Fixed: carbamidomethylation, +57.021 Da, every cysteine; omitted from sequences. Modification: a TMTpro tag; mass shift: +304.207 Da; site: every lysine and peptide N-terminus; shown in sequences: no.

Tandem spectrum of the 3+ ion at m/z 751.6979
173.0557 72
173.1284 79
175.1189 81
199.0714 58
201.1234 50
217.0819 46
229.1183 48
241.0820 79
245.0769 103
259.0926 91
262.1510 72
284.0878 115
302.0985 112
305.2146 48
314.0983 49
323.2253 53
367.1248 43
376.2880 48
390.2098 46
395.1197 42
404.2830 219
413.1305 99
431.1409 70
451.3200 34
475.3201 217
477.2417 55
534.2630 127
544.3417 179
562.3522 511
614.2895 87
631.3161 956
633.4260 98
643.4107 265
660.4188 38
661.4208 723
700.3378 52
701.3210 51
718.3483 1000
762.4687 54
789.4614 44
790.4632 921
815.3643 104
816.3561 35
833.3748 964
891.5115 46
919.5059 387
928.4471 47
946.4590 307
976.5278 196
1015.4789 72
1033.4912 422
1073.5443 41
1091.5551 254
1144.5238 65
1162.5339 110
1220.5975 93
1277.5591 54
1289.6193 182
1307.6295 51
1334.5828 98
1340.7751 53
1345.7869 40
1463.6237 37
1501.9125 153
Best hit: VASVEEGDESLDSPGSQSR
Estimated confidence: very strong
Formula: C85[13C]7H150N24[15N]2O39 | Monoisotopic mass: 2252.0729 Da | Mass error: -0.5 ppm | Intensity explained: 94% | Bonds covered: 18 of 18 | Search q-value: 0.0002
Peaks accounted for:
- y_7, 718.35
- y_8, 833.37
- y_6, 631.32
- b_5, 790.46
- b_4, 661.42
- b_3, 562.35
- y_10, 1033.49
- b_6, 919.51
- y_9, 946.46
- b_4-H2O, 643.41
- b_8, 1091.56
- b_1, 404.28
- b_2, 475.32
- b_7, 976.53
- b_10-H2O, 1289.62
- b_3-H2O, 544.34
- y_5, 534.26
- internal EGD-H2O, 284.09
- internal EGD, 302.10
- y_11, 1162.53
- y_8-H2O, 815.36
- internal DE, 245.08
- a_4, 633.43
- y_13, 1334.58
- b_9, 1220.60
- internal EE, 259.09
- y_6-NH3, 614.29
- y_1, 175.12
- internal SL-CO, 173.13
- internal EE-H2O, 241.08
- y_2, 262.15
- y_10-H2O, 1015.48
- internal GD, 173.06
- internal EEGD, 431.14
- y_11-H2O, 1144.52
- internal ES-H2O, 199.07
- y_4, 477.24
- y_12, 1277.56
- a_5, 762.47
- y_7-H2O, 700.34
- y_7-NH3, 701.32
- b_10, 1307.63
- internal SL, 201.12
- tag ion, 305.21
- a_1, 376.29
- internal VE, 229.12
- y_9-H2O, 928.45
- y_3, 390.21
- internal ES, 217.08
- a_6, 891.51
- b_8-H2O, 1073.54
- y_14, 1463.62
- y_8-NH3, 816.36

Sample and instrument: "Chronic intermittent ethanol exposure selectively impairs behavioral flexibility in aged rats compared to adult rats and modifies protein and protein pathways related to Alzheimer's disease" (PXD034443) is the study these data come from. Biological source: Rattus norvegicus. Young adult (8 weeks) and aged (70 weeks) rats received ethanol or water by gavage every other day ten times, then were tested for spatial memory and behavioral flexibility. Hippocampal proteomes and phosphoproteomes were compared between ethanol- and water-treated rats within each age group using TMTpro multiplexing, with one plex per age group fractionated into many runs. Conditions of this sample: material: hippocampus; time: young adult (8 weeks old at start); tmt mix: ethanol gavage and water gavage rats; fraction: 3. Proteins were subjected to digestion with trypsin. Spectra from Q Exactive HF.